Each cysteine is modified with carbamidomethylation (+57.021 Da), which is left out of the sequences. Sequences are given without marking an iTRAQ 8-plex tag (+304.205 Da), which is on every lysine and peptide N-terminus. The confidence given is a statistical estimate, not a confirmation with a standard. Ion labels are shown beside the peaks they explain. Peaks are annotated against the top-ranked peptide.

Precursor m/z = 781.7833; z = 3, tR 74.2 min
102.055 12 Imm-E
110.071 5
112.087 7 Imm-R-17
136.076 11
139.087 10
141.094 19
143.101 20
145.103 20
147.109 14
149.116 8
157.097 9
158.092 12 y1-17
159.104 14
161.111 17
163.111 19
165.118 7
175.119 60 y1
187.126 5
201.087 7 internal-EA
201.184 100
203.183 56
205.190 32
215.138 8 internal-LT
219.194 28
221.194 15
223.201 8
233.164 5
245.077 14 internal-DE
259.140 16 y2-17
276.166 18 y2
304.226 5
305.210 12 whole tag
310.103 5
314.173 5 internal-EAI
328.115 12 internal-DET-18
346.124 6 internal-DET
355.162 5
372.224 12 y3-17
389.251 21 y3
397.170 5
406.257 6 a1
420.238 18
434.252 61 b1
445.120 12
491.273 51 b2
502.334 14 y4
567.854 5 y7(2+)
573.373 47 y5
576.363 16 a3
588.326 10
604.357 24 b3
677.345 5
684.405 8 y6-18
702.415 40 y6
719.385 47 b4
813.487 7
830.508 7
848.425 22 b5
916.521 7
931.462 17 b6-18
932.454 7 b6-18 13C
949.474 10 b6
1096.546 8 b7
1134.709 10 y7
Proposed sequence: EGIDETFIKEAILTR [0.99]
PTMs: only the fixed ones
Formula: C91[13C]14H175N25[15N]2O32
Mass error: -1.1 ppm
Matched intensity: 55%
From protein: HEAT repeat-containing protein 1 (Heatr1, M0R3U0)
Residues: 511-525
Measured neutral mass: 2342.328 Da
Order not shown by the fragments: none

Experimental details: Species of origin: Rattus rattus. The sample: material: INS-1E insulinoma cells; strain: INS-1E. The enzyme used for digestion was trypsin. Tandem mass spectra were obtained on LTQ Orbitrap Velos by means of HCD fragmentation.